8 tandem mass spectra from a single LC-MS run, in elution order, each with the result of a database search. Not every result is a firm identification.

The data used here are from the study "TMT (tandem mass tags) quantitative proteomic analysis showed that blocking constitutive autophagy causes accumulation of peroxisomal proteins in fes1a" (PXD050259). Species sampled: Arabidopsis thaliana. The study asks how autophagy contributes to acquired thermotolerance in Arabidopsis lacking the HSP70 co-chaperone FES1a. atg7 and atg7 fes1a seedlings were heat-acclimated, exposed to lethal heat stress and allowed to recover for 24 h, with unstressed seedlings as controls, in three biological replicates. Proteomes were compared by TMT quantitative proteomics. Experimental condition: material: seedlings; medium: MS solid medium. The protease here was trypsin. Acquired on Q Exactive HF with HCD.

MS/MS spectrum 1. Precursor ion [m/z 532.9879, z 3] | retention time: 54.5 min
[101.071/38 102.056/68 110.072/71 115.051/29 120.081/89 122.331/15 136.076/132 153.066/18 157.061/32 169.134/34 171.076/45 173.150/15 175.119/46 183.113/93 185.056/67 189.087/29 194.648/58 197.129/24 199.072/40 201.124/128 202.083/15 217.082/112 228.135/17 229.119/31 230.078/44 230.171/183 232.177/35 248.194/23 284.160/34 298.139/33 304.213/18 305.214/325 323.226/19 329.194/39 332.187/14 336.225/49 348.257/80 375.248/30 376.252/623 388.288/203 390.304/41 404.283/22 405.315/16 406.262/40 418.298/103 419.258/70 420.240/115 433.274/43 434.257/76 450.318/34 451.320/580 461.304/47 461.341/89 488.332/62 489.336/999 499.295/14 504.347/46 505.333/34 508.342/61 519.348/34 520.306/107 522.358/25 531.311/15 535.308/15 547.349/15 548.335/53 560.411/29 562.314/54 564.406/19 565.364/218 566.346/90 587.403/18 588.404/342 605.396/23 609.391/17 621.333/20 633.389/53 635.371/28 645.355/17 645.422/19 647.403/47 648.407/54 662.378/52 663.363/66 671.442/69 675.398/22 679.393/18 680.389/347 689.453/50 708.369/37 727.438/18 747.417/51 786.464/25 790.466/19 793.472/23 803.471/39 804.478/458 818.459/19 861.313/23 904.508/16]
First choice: [+304.2071]-AIVTDLN[+0.9840]NK[+304.2071]
Probability: 90%
Could also be: [+304.2071]-AIVTDLNN[+0.9840]K[+304.2071] 10%
These differ only in where the modification sits.
Error: +2.4 ppm | Backbone bonds with an ion: 8 of 8 | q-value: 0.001
Explained peaks, taking the likeliest candidate: b2 at 489.336, b1 at 376.252, y1 at 451.320, b5 at 804.478, y3 at 680.389, b3 at 588.404, cleaved tag at 305.214, y2 at 565.364, int. VT at 201.124, int. TD at 217.082, int. VT-H2O at 183.113, a2 at 461.341, a1 at 348.257, b4-H2O at 671.442, y3-NH3 at 663.363, y2-NH3 at 548.335, y3-H2O at 662.378, b4 at 689.453, int. N[+0.9840]N at 230.078, int. TD-H2O at 199.072, int. DL at 229.119, a3 at 560.411, int. TD-CO at 189.087, b5-H2O at 786.464, y4 at 793.472, y2-H2O at 547.349, int. N[+0.9840]N-CO at 202.083, y3-NH3 2+ at 332.187

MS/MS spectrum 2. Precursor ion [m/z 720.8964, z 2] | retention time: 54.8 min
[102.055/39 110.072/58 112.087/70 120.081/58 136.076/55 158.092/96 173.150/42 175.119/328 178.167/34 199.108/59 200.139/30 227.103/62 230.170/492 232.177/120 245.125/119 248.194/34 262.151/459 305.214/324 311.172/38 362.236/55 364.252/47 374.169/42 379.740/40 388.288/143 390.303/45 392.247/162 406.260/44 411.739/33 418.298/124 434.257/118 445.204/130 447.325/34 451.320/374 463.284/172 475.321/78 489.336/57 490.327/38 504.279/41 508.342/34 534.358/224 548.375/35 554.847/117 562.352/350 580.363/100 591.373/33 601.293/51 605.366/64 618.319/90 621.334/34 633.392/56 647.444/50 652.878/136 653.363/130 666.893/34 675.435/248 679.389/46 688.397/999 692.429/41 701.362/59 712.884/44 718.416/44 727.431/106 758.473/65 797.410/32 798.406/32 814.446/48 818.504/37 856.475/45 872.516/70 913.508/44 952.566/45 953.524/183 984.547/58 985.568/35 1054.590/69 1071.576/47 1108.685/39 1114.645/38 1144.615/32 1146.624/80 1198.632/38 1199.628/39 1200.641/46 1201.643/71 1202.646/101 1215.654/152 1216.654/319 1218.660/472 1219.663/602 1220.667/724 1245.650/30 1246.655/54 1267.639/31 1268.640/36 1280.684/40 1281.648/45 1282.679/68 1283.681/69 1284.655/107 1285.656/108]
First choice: [+304.2071]-SAVLM[+15.9949]NLESR as its M+1 isotope
Probability: 99%
Backbone bonds with an ion: 8 of 9 | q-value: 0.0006
Explained peaks: p-CH4SO 2+ at 688.397, y2 at 262.151, b3 at 562.352, y1 at 175.119, cleaved tag at 305.214, b4 at 675.435, a3 at 534.358, b2 at 463.284, b1 at 392.247, y2-NH3 at 245.125, y1-NH3 at 158.092, y5 at 618.319, immonium R-NH3 at 112.087, b6-CH4SO at 872.516, b5-CH4SO at 758.473, y6-CH4SO at 701.362, y9-CH4SO at 984.547, y5-NH3 at 601.293, a4 at 647.444, y7-CH4SO at 814.446, a1 at 364.252, y8-CH4SO at 913.508, y3-NH3 at 374.169, y4 at 504.279, immonium E at 102.055, b8-CH4SO at 1114.645

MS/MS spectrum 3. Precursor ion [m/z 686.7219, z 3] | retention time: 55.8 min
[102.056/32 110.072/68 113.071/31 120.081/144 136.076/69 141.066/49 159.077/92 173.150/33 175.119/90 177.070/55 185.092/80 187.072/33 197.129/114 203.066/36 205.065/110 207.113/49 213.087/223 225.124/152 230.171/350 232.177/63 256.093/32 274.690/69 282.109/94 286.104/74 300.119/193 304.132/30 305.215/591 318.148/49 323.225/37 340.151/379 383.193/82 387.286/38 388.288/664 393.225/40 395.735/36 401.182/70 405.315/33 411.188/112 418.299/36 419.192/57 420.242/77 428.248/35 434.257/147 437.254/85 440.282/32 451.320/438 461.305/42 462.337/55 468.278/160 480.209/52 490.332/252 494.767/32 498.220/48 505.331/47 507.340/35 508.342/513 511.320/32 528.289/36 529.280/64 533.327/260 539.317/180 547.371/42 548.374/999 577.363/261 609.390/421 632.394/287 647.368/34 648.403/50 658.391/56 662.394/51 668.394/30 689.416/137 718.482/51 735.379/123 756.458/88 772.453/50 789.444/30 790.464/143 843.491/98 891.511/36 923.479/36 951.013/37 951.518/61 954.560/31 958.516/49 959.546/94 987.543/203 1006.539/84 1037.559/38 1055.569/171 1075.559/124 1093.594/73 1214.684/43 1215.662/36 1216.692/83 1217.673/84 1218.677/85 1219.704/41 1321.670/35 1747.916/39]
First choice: [+304.2071]-EVVGTTDSVM[+15.9949]GLPK[+304.2071] as its M+1 isotope
Probability: 99%
Backbone bonds with an ion: 10 of 13 | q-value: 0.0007
Explained peaks: y2 at 548.374, cleaved tag at 305.215, y1 at 451.320, b3 at 632.394, b2 at 533.327, b1 at 434.257, b5 at 790.464, b4 at 689.416, b8-H2O at 1075.559, b7 at 1006.539, y2 2+ at 274.690, y4 at 718.482, b5-H2O at 772.453, int. M[+15.9949]GL at 318.148, a2 at 505.331, b6 at 891.511, b10-H2O at 1321.670, immonium E at 102.056, int. VM[+15.9949]G at 304.132

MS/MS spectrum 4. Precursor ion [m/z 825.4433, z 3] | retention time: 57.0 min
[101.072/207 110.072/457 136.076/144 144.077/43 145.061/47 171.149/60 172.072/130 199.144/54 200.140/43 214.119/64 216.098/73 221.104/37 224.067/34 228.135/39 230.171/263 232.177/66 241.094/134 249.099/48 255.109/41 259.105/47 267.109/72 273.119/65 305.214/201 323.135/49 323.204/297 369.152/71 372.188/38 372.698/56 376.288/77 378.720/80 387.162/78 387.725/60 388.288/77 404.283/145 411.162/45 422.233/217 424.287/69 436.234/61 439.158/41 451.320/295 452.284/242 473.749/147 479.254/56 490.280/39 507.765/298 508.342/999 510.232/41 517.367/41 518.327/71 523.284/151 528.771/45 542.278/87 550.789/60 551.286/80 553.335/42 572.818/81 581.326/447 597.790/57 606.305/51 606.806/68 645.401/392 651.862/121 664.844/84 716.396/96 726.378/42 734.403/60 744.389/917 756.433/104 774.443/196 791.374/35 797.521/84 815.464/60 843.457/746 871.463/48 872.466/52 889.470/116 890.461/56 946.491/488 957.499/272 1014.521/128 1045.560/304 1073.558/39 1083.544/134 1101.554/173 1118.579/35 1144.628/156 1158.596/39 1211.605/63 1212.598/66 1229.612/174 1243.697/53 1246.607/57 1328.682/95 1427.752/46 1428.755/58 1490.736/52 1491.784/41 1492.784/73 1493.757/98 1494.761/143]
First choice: [+304.2071]-FEYVNGSQVVVGDEHGK[+304.2071] as its M+2 isotope
Probability: 99%
Backbone bonds with an ion: 16 of 16 | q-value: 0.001
Explained peaks: y2 at 508.342, b3 at 744.389, b4 at 843.457, y6 at 946.491, immonium H at 110.072, b2 at 581.326, y3 at 645.401, y7 at 1045.560, y3 2+ at 323.204, y1 at 451.320, b5 at 957.499, b1 at 452.284, immonium Q at 101.072, cleaved tag at 305.214, y4 at 774.443, b8 at 1229.612, b7 at 1101.554, y8 at 1144.628, y7 2+ at 523.284, y6 2+ at 473.749, immonium Y at 136.076, b7-H2O at 1083.544, int. NGS-H2O at 241.094, int. NG at 172.072, b6 at 1014.521, y5 at 889.470, y4-H2O at 756.433, a3 at 716.396, b9 at 1328.682, y8 2+ at 572.818, y4-H2O 2+ at 378.720, int. NGSQ at 387.162, int. SQ at 216.098, int. EH at 267.109, a1 at 424.287, b8-H2O M+1 at 1212.598, int. GSQ at 273.119, int. VN at 214.119, b8-H2O at 1211.605, y5-H2O 2+ at 436.234, int. VV-CO at 171.149, y4 2+ at 387.725, a4 at 815.464, b10 M+1 at 1428.755, int. VV at 199.144, y9 at 1243.697, y5-H2O M+1 at 872.466, y5-H2O at 871.463, int. EH-H2O at 249.099, int. NGS at 259.105, int. GS at 145.061, b10 at 1427.752, int. QV-CO at 200.140, int. NG-CO at 144.077, b3-H2O at 726.378, a2 at 553.335, int. GSQ-H2O at 255.109, int. GDEH at 439.158, int. QV at 228.135, a7 at 1073.558, int. GSQV at 372.188

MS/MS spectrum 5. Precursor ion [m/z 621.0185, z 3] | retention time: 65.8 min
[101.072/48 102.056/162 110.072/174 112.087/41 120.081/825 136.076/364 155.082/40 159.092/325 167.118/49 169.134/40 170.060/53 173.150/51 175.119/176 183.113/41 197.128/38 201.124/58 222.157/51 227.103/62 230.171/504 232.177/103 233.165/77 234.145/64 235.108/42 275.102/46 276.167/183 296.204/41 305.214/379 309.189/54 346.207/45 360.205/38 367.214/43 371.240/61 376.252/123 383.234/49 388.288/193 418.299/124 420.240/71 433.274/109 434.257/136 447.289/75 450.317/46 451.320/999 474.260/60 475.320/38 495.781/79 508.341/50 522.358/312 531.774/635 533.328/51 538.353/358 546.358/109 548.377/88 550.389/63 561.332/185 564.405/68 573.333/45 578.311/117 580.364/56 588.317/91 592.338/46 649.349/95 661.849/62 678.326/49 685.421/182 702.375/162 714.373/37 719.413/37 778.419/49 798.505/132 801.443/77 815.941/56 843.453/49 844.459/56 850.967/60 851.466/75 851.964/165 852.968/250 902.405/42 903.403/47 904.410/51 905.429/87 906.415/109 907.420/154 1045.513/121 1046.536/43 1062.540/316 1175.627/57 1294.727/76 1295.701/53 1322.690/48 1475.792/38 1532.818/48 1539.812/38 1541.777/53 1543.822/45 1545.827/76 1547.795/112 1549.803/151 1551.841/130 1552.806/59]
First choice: [+304.2071]-EREVEDLFSK[+304.2071] as its M+1 isotope
Probability: 99%
Backbone bonds with an ion: 7 of 9 | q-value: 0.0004
Explained peaks: y1 at 451.320, immonium F at 120.081, b6 2+ at 531.774, cleaved tag at 305.214, y2 at 538.353, b6 at 1062.540, y3 at 685.421, b3-NH3 at 702.375, immonium E at 102.056, b1 at 434.257, y4 at 798.505, b6-NH3 at 1045.513, b7 2+ at 588.317, b4-NH3 at 801.443, b8 2+ at 661.849, b5 2+ at 474.260, b7 at 1175.627, b8 at 1322.690, b2-NH3 at 573.333, immonium R-NH3 at 112.087, b3 2+ at 360.205

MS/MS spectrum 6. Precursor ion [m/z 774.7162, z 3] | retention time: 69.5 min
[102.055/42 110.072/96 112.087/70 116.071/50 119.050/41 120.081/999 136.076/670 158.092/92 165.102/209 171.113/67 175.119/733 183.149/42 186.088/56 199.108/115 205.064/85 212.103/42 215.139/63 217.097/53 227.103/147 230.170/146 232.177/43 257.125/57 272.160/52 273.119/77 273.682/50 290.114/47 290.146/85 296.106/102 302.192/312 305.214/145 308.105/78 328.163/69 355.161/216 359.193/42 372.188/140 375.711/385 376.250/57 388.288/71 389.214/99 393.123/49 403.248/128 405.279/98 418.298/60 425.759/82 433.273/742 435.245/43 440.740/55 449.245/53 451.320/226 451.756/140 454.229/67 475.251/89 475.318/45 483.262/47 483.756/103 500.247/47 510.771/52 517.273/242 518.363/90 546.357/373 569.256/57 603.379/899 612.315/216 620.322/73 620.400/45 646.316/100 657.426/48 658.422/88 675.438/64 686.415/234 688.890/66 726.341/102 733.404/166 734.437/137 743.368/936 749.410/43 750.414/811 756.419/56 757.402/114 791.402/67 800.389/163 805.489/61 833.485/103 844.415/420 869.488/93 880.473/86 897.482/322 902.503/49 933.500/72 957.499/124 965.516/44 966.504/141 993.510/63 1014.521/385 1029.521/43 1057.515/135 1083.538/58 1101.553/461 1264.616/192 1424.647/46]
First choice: [+304.2071]-QIGM[+15.9949]FC[+57.0215]YSGLTPEQVDR as its M+1 isotope
Probability: 99%
Backbone bonds with an ion: 16 of 16 | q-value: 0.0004
Explained peaks: immonium F at 120.081, y6 at 743.368, b3 at 603.379, b4 at 750.414, b1 at 433.273, y1 at 175.119, immonium Y at 136.076, y10 at 1101.553, y7 at 844.415, y9 at 1014.521, b2 at 546.357, b5 at 897.482, y4 at 517.273, b4-CH4SO at 686.415, int. PEQ at 355.161, y11 at 1264.616, int. PE at 227.103, cleaved tag at 305.214, y6 2+ at 372.188, b6 at 1057.515, y8 at 957.499, int. TP at 199.108, b5-CH4SO at 833.485, y6-NH3 at 726.341, y5 at 646.316, y3 at 389.214, a1 at 405.279, a5 at 869.488, y1-NH3 at 158.092, a2 at 518.363, int. GM[+15.9949] at 205.064, y2 at 290.146, int. FC[+57.0215] at 308.105, y2-NH3 at 273.119, immonium R-NH3 at 112.087, int. PEQV at 454.229, int. IG at 171.113, b6-CH4SO at 993.510, int. LT at 215.139, y10-H2O at 1083.538, int. PEQVD at 569.256, int. GLT at 272.160, y4-NH3 at 500.247, y12 at 1424.647, a6 at 1029.521, immonium E at 102.055, int. SGLT at 359.193

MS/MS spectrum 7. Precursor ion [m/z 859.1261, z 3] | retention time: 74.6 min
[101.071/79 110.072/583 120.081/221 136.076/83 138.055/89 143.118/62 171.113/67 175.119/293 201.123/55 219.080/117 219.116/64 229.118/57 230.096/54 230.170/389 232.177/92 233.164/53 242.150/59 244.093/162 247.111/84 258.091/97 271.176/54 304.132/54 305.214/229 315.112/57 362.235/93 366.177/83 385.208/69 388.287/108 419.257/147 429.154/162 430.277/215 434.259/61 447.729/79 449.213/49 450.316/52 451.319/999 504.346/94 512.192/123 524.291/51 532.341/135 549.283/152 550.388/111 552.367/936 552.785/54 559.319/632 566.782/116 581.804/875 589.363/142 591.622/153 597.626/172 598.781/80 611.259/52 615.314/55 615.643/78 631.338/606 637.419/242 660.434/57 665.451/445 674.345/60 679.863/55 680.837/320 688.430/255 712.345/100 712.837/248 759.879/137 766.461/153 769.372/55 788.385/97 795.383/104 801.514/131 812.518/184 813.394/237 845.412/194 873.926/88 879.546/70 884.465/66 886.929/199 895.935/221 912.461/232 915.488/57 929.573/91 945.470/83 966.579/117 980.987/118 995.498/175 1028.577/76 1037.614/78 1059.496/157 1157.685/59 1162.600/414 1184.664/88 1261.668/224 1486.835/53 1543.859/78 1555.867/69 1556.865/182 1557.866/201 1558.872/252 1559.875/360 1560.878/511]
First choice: [+304.2071]-EDYTVM[+15.9949]HLDLASLESVK[+304.2071] as its M+1 isotope
Probability: 99%
Backbone bonds with an ion: 15 of 16 | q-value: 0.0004
Explained peaks: y1 at 451.319, immonium H at 110.072, b9 2+ at 712.837, y3 at 637.419, b4 at 813.394, b5 at 912.461, cleaved tag at 305.214, b6-CH4SO at 995.498, b6 at 1059.496, y4 at 766.461, b2 at 549.283, y6 at 966.579, y2 at 550.388, b4-H2O at 795.383, b3 at 712.345, int. HLD at 366.177, immonium Y at 136.076, b7 2+ at 598.781, y7 at 1037.614, y5 at 879.546, a5 at 884.465, b1 at 434.259, b10 2+ at 769.372

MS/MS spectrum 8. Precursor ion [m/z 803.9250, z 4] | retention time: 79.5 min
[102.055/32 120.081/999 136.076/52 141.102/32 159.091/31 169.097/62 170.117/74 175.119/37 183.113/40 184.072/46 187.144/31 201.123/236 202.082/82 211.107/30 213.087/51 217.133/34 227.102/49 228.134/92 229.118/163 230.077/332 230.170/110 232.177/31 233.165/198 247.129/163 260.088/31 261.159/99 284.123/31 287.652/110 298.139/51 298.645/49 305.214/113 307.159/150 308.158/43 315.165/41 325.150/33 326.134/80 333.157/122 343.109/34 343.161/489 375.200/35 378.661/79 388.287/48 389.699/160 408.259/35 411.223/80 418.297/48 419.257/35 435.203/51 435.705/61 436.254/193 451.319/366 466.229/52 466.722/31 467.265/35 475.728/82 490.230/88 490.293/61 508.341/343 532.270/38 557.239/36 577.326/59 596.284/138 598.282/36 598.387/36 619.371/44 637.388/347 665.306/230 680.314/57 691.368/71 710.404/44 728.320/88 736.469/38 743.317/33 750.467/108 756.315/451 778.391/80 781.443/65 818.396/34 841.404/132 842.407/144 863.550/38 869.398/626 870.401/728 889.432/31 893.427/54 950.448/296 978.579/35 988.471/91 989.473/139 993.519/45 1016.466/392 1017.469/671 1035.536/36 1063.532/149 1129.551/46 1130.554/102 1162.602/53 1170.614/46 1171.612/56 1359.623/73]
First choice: [+304.2071]-NASNSDGLVGSAQ[+0.9840]GVSDSGLLDLLEGK[+304.2071]
Probability: 55%
Could also be: [+304.2071]-NASNSDGLVGSAQGVSDSGLLDLLEGK[+304.2071] as its M+1 isotope 35%
The extra dalton could be deamidation or an isotope peak.
Explained peaks, taking the likeliest candidate: y1 at 451.319, y3 at 637.388, y2 at 508.341, b7 at 950.448, b8 at 1063.532, cleaved tag at 305.214, y4 at 750.467, b4 at 691.368, b2 at 490.293, b3 at 577.326, b6 at 893.427, b9 at 1162.602, y3-H2O at 619.371, y5 at 863.550, a8 at 1035.536, b1 at 419.257, y6 at 978.579, immonium E at 102.055